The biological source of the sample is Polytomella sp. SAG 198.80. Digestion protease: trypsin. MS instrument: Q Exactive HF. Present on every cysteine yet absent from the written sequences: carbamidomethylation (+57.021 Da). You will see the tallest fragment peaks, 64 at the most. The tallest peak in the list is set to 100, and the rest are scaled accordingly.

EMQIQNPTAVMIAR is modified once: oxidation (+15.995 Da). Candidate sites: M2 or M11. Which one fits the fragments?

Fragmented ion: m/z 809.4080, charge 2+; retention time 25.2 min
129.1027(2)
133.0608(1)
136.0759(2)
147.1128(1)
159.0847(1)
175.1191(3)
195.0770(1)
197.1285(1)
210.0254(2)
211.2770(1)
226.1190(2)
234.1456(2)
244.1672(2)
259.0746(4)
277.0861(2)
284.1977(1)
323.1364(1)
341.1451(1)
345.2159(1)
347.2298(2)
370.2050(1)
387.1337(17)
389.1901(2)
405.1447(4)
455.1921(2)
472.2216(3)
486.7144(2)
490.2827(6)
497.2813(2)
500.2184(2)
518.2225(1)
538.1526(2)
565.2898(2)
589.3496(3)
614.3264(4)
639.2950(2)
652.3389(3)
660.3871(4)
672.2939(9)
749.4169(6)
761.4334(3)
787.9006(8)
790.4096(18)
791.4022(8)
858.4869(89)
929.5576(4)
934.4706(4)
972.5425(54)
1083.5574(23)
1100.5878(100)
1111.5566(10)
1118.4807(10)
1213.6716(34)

M2 bears the modification, and the peptide is EM[Oxidation]QIQNPTAVMIAR. On the basis of y8 at 858.4869, y10 at 1100.5878 and y11 at 1213.6716, the site that fits is M2, not M11.

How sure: almost certain
Ions assigned: {"175.1191": "y1", "259.0746": "b2-H2O", "277.0861": "b2", "341.1451": "b3-CH4SO", "387.1337": "b3-H2O", "405.1447": "b3", "490.2827": "y4", "500.2184": "b4-H2O", "589.3496": "y5", "660.3871": "y6", "761.4334": "y7", "858.4869": "y8", "1083.5574": "y10-NH3", "1100.5878": "y10", "1213.6716": "y11"}